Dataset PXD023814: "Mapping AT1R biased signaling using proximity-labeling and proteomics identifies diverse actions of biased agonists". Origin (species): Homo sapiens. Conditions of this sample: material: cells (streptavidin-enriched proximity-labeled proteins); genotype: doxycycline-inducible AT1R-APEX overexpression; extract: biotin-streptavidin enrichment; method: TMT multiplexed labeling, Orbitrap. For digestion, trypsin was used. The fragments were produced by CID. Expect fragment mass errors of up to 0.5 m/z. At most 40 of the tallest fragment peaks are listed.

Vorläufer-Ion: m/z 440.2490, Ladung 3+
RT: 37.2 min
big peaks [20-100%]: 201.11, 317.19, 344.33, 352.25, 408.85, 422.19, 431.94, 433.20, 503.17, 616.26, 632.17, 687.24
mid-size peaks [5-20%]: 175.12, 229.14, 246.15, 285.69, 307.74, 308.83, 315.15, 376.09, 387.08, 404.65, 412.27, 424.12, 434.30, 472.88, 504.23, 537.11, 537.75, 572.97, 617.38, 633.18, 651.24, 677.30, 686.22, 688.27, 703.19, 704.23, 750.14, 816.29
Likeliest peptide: [TMT6plex]-TTAIAEAWAR
Assignment confidence: firm
Modified residues: a TMT 6/10/11-plex tag on the N-terminus | Chemical formula: C56[13C]4H96N15[15N]O17 | Calculated mass: 1317.7244 Da | Error: +0.6 ppm | Share of listed intensity explained: 70% | Precursor neutral mass: 1317.725 Da | Termini: one end was not made by the enzyme
Explained peaks: y1 at 175.12; y2 at 246.15; y5 at 632.17; y6 at 703.19; y6^2 at 352.25; b4 at 616.26; b5 at 687.24; b5^2 at 344.33; b8^2 at 537.11; b9^2 at 572.97; y6-NH3 at 686.22; b6^2 or y7^2 at 408.85; y3 or b2 at 431.94; y4 or b3 at 503.17; b4 isotope at 617.38; y5 isotope at 633.18; b5 isotope at 688.27; y6 isotope at 704.23